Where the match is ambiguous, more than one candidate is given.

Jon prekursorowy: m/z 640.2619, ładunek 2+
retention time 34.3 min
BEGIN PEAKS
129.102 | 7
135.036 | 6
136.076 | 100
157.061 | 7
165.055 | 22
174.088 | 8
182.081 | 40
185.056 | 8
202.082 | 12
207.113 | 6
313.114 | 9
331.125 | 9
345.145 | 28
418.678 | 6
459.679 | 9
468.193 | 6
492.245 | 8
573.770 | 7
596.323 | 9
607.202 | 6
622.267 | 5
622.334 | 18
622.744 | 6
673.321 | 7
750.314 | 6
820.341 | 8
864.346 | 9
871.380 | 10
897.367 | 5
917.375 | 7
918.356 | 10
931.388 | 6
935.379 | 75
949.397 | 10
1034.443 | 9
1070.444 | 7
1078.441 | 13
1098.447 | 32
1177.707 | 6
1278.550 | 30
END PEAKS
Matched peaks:
y1 +Y: 182.081
y2 +Y: 345.145
y5 +KEA: 673.321
y7 +EM(ox): 949.397
y8 +E: 1078.441
b2 +NS: 202.082
b3 +E: 331.125
b5 +EM(ox): 607.202
b7 +KE: 864.346
b8 +A: 935.379
b8++: 468.193
b9 +Y: 1098.447
y7-H2O: 931.388
b2-NH3: 185.056
b3-H2O: 313.114
b8-CH4SO: 871.380
b8-H2O: 917.375
b8-NH3: 918.356
b8-NH3++: 459.679
b9-CH4SO: 1034.443
a2: 174.088
a9: 1070.444
internal-KEAY: 492.245
immonium Y: 136.076
Possible identities:
1. NSEEM(ox)KEAYY | confident, 99%
Mods: oxidation on M5
Theoretical neutral mass: 1278.5074 Da
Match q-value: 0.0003
Protein: Serine/threonine-protein kinase RIO3 (RIOK3, O14730)
Protein positions: 378-387
Residues whose order the peaks leave open: N1-S2, E4-M5, K6-E7

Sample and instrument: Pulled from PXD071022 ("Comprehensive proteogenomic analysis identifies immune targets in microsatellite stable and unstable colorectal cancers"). Sample organism: Homo sapiens. Recorded for this sample: material: primary tumor tissue (colon); clinical group: colorectal adenocarcinoma; extract: HLA class I peptides (W6/32 immunoprecipitation). Protease treatment was omitted before the peptides were measured. Recorded on Orbitrap Ascend.